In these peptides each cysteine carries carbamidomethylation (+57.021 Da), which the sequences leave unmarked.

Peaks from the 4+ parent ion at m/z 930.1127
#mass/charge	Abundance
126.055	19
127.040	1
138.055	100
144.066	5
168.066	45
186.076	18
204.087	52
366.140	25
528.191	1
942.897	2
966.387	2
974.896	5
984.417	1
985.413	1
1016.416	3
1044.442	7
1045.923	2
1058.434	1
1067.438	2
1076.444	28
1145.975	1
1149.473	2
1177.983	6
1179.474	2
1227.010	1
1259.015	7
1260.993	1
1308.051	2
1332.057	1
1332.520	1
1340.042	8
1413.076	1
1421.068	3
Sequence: no confident match

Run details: Species: Homo sapiens. Enzymatic digestion was performed using trypsin. Acquisition instrument: Q Exactive HF.